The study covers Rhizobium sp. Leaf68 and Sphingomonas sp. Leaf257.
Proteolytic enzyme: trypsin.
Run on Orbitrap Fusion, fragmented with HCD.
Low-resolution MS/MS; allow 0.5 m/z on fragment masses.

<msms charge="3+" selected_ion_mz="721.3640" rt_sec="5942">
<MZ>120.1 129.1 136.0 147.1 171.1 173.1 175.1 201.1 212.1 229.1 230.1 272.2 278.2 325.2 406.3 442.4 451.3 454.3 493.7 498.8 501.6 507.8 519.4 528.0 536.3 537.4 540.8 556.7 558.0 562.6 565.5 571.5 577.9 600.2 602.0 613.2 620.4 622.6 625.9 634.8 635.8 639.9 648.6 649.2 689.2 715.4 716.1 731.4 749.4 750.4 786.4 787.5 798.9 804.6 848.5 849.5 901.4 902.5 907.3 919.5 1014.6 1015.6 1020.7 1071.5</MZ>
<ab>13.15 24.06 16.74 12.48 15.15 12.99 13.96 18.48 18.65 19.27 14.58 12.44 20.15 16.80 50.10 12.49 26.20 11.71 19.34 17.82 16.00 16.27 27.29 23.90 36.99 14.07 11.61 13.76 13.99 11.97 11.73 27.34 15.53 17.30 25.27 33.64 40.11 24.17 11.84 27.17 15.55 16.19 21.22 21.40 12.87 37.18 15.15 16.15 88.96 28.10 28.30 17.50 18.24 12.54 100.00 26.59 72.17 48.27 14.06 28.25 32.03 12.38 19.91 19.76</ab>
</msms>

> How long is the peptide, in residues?
Residue count: 21.

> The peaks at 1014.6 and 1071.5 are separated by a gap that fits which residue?
Measured gap 56.9 versus residue mass 57.0: a match to glycine (G).

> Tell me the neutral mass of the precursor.
In daltons, 2161.070, from (m/z − 1.00728) × 3.

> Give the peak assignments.
| m/z | ion |
|---|---|
| 147.1 | y1+ +K |
| 278.2 | y2+ +M |
| 406.3 | y4+ +GA |
| 519.4 | y5+ +L |
| 620.4 | y6+ +T |
| 749.4 | y7+ +E |
| 848.5 | y8+ +V |
| 919.5 | y9+ +A |
| 1020.7 | y10+ +T |
| 689.2 | y14++ |
| 715.4 | b6+ |
| 786.4 | b7+ +A |
| 901.4 | b8+ +D |
| 1014.6 | b9+ +I |
| 507.8 | b9++ |
| 1071.5 | b10+ +G |
| 536.3 | b10++ |
| 613.2 | b12-H2O++ |
| 175.1 | a2+ or y3++ |
| 622.6 | b12++ or y13-H2O++ |
| 750.4 | y7+ 13C |
| 787.5 | b7+ 13C |
| 849.5 | y8+ 13C |
| 902.5 | b8+ 13C |
| 1015.6 | b9+ 13C |

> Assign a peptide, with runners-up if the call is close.
DSQDRLADIGATAVETLGAMK
Confidence: 0.99

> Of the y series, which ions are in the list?
y1, y2, y4, y5, y6, y7, y8, y9, y10 and y14.

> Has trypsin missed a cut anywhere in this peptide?
1; cleavage was missed after R5.